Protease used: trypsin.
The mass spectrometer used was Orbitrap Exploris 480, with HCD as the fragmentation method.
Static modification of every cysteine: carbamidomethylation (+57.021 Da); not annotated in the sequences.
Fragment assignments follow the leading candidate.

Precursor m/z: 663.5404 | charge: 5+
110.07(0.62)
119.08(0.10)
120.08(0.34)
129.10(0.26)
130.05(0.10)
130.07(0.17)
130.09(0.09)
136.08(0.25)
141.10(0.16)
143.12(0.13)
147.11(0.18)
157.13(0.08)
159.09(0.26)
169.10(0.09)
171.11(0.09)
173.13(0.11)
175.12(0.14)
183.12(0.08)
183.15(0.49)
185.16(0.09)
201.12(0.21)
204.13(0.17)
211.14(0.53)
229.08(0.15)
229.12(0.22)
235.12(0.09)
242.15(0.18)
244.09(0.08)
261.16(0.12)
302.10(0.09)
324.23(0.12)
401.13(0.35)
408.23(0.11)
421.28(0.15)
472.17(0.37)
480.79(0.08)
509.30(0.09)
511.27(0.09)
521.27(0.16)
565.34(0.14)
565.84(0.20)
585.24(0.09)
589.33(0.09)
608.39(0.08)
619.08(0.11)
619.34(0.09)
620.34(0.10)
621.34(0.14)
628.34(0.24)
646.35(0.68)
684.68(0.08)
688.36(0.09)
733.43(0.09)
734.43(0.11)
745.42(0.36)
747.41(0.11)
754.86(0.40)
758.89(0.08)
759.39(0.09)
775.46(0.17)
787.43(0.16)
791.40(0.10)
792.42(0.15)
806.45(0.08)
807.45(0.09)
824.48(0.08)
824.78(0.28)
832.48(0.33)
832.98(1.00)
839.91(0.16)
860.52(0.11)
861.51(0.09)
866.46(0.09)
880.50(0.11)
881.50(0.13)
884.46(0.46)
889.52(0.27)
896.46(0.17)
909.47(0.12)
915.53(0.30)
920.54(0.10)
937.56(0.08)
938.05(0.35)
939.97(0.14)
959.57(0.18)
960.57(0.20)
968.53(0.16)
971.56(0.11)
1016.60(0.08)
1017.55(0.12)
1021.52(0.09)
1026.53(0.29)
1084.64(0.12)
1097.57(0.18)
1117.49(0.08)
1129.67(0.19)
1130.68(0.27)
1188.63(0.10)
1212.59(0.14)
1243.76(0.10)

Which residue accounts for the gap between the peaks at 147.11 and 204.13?
Gap: 57.02 | Match: glycine (G) | Residue mass: 57.02

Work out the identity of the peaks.
147.11 [y1 +K] | 204.13 [y2 +G] | 261.16 [y3 +G] | 408.23 [y4 +F] | 884.46 [y8] | 1021.52 [y9 +H] | 511.27 [y9(2+)] | 758.89 [y14(2+)] | 909.47 [y17(2+) +STL] | 1026.53 [y19(2+) +PH] | 684.68 [y19(3+)] | 792.42 [y22(3+) +PIL] | 824.78 [y23(3+) +P] | 229.08 [b2 +(ac)-GE] | 401.13 [b4 +GD] | 472.17 [b5 +A] | 585.24 [b6 +I] | 129.10 [y1-H2O] | 130.09 [y1-NH3] | 866.46 [y8-H2O] | 244.09 [internal GDA] | 302.10 [internal EGD] | 110.07 [H immonium] | 120.08 [F immonium] | 159.09 [W immonium] | 759.39 [y14(2+)+i]

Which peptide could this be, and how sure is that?
(ac)-GEGDAIWAPPILPHSTLGTLSHHPELHFGGK, 99%
Further peaks fit a co-eluting peptide: LPIPRPGEVLGLVGTNGIGK, 3+, precursor 663.06. Ions: 211.14 [b2] | 324.23 [b3] | 421.28 [b4] | 589.33 [y6] | 646.35 [y7] | 745.42 [y8] | 915.53 [y10] | 959.57 [b9] | 1129.67 [b11]